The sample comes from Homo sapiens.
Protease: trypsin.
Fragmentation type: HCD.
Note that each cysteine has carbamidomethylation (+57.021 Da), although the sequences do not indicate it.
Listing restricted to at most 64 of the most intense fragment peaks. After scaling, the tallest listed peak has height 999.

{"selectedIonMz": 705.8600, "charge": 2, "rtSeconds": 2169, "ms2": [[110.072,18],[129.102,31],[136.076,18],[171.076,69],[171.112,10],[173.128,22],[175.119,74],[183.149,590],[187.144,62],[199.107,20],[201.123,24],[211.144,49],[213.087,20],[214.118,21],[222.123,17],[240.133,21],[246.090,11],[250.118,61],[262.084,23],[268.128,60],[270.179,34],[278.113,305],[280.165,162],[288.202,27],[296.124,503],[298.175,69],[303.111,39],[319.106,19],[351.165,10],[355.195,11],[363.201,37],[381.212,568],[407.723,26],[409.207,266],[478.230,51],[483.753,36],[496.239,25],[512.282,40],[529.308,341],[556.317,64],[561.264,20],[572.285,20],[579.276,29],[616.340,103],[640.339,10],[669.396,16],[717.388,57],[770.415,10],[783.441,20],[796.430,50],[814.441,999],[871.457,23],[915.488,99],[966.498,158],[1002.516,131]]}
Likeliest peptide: (-17.03)-QSPISTPTSPGSLR
Estimated confidence: highly likely
PTMs: cyclisation to pyroglutamate on the N-terminus
Monoisotopic mass: 1409.7151 Da
Precursor error: -6.8 ppm
Protein: Neuronal migration protein doublecortin (DCX, O43602)
Residues: 331-344
Residues whose order the peaks leave open: Q1-P3, P10-S12
Annotated peaks: a2 = 171.076 | internal-TP-CO = 171.112 | internal-IS-CO = 173.128 | y1 = 175.119 | internal-PI-CO = 183.149 | internal-TP = 199.107 | internal-IS = 201.123 | internal-PI = 211.144 | a3 = 268.128 | b3-H2O = 278.113 | internal-SPI-H2O = 280.165 | y2 = 288.202 | b3 = 296.124 | internal-SPI = 298.175 | internal-PGSL = 355.195 | a4 = 381.212 | y8^2 = 407.723 | b4 = 409.207 | b5-H2O = 478.230 | b5 = 496.239 | y5-NH3 = 512.282 | y5 = 529.308 | b6-H2O = 579.276 | y6 = 616.340 | y7 = 717.388 | y8-H2O = 796.430 | y8 = 814.441 | y9 = 915.488 | y10 = 1002.516